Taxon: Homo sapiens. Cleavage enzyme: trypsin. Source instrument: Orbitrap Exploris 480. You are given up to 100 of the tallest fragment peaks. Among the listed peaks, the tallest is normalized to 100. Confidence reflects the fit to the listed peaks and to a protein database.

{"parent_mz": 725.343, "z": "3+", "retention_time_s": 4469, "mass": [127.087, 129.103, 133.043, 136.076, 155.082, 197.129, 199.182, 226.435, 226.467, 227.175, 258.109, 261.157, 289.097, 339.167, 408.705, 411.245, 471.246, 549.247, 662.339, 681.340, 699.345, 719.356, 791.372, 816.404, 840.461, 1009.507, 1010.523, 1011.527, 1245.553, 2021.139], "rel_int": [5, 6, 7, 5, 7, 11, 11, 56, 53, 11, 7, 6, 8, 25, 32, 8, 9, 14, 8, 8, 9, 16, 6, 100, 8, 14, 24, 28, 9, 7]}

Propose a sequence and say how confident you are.
ILEDIDEC[Carbamidomethyl]QELPGLC[Carbamidomethyl]QGGK (confidence 0.99)

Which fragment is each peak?
int(PG-CO) at 127.09, y1-H2O+ at 129.10, immonium C(cam) at 133.04, int(PG) at 155.08, a2+ at 199.18, b2+ at 227.18, int(QE) at 258.11, y3+ at 261.16, int(C[Carbamidomethyl]Q) at 289.10, y8++ at 408.71, b4+ at 471.25, y5+ at 549.25, y6+ at 662.34, b6-H2O+ at 681.34, b6+ at 699.35, y7+ at 719.36, y8+ at 816.40, b10+ at 1245.55

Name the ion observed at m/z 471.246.
The identity of the m/z 471.246 peak is b4+: the first 4 residues (ILED), charge 1+.

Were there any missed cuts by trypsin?
Count: 0.